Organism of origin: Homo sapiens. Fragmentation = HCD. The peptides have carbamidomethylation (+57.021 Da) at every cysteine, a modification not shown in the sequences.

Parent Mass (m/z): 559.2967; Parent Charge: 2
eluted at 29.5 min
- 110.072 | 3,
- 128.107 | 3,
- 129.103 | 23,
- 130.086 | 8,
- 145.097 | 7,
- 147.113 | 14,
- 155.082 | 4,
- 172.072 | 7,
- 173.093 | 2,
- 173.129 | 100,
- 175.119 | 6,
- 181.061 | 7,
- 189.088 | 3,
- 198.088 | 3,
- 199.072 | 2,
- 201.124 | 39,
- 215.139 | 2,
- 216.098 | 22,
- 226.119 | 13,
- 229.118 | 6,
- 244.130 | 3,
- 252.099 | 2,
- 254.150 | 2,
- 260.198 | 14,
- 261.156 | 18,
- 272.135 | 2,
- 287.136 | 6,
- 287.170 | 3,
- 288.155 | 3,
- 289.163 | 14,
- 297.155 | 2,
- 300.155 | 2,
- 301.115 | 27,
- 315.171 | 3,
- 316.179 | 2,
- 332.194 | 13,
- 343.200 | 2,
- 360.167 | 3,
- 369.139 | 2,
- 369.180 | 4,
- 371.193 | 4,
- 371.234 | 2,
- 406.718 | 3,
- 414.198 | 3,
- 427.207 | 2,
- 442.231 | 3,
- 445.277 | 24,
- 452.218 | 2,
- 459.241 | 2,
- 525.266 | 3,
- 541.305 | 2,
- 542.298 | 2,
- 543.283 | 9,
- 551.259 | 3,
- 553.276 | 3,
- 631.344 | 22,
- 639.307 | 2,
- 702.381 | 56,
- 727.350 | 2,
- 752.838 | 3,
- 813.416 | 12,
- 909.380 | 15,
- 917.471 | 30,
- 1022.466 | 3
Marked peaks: 147.113 = y(1) | 261.156 = y(2) | 332.194 = y(3) | 445.277 = y(4) | 631.344 = y(6) | 316.179 = y(6)²⁺ | 702.381 = y(7) | 917.471 = y(9) | 459.241 = y(9)²⁺ | 201.124 = b(2) | 288.155 = b(3) | 129.103 = y(1)-H2O | 130.086 = y(1)-NH3 | 244.130 = y(2)-NH3 | 315.171 = y(3)-NH3 | 542.298 = y(5)-H2O | 543.283 = y(5)-NH3 | 813.416 = y(8)-NH3 | 406.718 = y(8)-H2O²⁺ | 173.129 = a(2) | 198.088 = int SQ-H2O | 216.098 = int SQ | 229.118 = int DL | 287.136 = int SQA | 300.155 = int ADL | 371.193 = int AADL | 414.198 = int DLAN
Leading candidate: SLSQAADLANK
Match probability: 99%
Modified residues: none
Bond coverage: 8 of 10
Organism: Homo sapiens
Observed mass: 1116.579 Da
Stretches of unproven order: S1-L2, A6-D7